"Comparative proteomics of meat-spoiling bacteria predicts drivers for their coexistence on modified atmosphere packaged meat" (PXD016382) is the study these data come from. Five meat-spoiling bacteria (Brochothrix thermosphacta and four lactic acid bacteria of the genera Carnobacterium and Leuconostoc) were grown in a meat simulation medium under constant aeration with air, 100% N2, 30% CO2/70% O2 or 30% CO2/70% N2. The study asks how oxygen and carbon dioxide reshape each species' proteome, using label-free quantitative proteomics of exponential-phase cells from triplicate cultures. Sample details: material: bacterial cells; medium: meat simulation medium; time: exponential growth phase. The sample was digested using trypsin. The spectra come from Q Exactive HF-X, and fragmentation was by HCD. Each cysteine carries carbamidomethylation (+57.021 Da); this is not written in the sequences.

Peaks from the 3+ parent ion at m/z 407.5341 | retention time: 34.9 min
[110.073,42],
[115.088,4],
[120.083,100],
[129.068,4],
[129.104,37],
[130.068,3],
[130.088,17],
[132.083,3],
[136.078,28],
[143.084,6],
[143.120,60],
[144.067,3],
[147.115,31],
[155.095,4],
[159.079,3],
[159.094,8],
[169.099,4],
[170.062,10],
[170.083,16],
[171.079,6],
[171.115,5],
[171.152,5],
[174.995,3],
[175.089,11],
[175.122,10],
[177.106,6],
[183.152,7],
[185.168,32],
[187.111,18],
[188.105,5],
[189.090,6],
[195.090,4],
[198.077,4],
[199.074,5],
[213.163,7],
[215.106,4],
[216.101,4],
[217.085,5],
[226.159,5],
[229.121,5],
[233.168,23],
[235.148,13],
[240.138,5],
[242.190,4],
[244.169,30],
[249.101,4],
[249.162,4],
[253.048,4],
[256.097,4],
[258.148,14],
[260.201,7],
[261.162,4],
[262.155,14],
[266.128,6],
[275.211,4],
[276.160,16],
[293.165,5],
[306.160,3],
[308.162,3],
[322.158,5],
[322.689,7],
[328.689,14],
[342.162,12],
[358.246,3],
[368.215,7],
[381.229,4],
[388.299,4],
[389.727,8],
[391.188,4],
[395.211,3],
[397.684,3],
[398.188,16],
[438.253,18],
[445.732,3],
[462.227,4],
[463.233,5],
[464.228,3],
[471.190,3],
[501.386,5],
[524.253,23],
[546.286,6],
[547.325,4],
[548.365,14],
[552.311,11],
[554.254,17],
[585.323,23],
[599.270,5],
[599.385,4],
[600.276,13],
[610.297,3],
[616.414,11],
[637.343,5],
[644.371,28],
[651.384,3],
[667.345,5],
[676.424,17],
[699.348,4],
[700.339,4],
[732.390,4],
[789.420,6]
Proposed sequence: NTDTGFFGHPK (0.99)
Modifications: none
Molecular formula: C55H77N15O17
Calculated monoisotopic mass: 1219.5622 Da
Precursor mass error: +15.0 ppm
Explained intensity: 34%
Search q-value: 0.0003
Residues the ladder does not order: N1-T2
Fragment assignments:
| m/z | ion |
|---|---|
| 110.073 | imm H |
| 120.083 | imm F |
| 129.104 | y1-H2O |
| 130.088 | y1-NH3 |
| 147.115 | y1 |
| 188.105 | a2 |
| 199.074 | b2-NH3 |
| 216.101 | b2 |
| 226.159 | y2-H2O |
| 244.169 | y2 |
| 293.165 | y5++ |
| 342.162 | internal-FGH |
| 381.229 | y3 |
| 395.211 | y7++ |
| 438.253 | y4 |
| 445.732 | y8++ |
| 471.190 | b5-H2O |
| 585.323 | y5 |
| 732.390 | y6 |
| 789.420 | y7 |